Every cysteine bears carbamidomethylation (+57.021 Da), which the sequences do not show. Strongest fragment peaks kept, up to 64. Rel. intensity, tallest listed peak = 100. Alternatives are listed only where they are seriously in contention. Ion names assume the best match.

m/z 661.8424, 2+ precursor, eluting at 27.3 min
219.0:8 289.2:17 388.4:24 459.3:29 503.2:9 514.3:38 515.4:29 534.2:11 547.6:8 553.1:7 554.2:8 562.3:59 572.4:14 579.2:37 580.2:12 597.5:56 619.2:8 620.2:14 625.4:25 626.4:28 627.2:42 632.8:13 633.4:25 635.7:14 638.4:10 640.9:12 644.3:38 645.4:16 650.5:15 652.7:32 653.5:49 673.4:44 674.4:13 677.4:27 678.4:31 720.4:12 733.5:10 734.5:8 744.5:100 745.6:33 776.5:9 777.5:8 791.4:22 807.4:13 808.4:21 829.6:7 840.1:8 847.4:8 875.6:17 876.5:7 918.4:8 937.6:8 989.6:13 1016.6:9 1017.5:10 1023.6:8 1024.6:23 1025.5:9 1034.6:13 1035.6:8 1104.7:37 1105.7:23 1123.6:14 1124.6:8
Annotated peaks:
289.2,y3
388.4,y4
459.3,y5
572.4,y6
673.4,y7
744.5,y8
875.6,y9
989.6,y10
1104.7,y11
553.1,y11^2
219.0,b2
579.2,b5
1034.6,b10
562.3,b5-17
847.4,b8-17
918.4,b9-17
1016.6,b10-18
1017.5,b10-17
652.7,parent-18^2
580.2,b5 isotope
674.4,y7 isotope
745.6,y8 isotope
876.5,y9 isotope
1035.6,b10 isotope
Candidates, best first:
#1 FADNMATIAVAAK (0.99)
Modifications: none
Chemical formula: C58H95N15O18S
Monoisotopic mass: 1321.6700 Da
Precursor mass error: +0.2 ppm
Matched intensity: 43%
Bonds covered: 9 of 12
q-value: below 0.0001
Observed mass: 1321.670 Da
Residues whose order the peaks leave open: F1-A2, A11-K13

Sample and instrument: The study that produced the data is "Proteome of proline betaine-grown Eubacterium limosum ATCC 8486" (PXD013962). The sample was taken from Eubacterium limosum. The study asks which enzymes let the human gut acetogen Eubacterium limosum demethylate proline betaine to N-methyl proline. Cells grown on defined medium with proline betaine were profiled by proteomics, and the proteomes were compared with lactate-grown cells to find the proline betaine:tetrahydrofolate methyltransferase system. Conditions of this sample: strain: ATCC 8486; material: cells; medium: defined medium with 50 mM proline betaine; treatment: growth substrate proline betaine. Peptides were produced with trypsin as the protease. Source instrument: Orbitrap Fusion. Fragment masses are of low resolution, good to about 0.5 m/z.